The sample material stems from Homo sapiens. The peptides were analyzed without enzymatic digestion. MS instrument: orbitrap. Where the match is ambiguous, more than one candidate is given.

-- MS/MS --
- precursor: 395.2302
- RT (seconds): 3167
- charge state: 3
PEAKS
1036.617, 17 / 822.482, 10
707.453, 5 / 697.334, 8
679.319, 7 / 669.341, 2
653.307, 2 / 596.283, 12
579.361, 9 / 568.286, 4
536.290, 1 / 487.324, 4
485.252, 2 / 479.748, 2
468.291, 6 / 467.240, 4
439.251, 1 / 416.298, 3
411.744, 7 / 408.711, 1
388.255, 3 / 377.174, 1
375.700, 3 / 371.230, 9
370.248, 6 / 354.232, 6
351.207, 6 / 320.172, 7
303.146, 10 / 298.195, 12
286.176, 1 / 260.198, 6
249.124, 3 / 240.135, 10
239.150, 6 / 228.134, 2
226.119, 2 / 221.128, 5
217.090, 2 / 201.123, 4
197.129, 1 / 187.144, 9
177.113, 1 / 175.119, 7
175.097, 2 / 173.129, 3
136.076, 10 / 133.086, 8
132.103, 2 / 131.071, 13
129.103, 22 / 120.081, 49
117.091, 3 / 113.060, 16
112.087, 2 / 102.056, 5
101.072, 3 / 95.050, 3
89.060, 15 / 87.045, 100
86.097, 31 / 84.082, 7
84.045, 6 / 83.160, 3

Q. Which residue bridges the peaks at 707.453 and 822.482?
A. The observed gap, 115.029, agrees with the residue mass of aspartate (D), 115.027.

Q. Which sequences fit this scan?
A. FTIDKYLKR
Confidence: highly likely, 90%

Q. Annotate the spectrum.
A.
| m/z | ion |
|---|---|
| 84.082 | imm(K-NH3) |
| 86.097 | imm(L/I) |
| 112.087 | imm(R-NH3) |
| 120.081 | imm(F) |
| 136.076 | imm(Y) |
| 175.119 | y1 |
| 221.128 | a2 |
| 249.124 | b2 |
| 354.232 | y5(2+) |
| 375.700 | b6-H2O(2+) |
| 411.744 | y6(2+) |
| 416.298 | y3 |
| 468.291 | y7(2+) |
| 579.361 | y4 |
| 707.453 | y5 |
| 822.482 | y6 |
| 1036.617 | y8 |

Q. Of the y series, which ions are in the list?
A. y1, y3, y4, y5, y6, y7 and y8.

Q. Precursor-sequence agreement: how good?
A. The deviation from the calculated m/z of 395.2326 is -6.2 ppm.

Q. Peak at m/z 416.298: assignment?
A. The peak at m/z 416.298 is y3: the last 3 residues (LKR), charge 1+.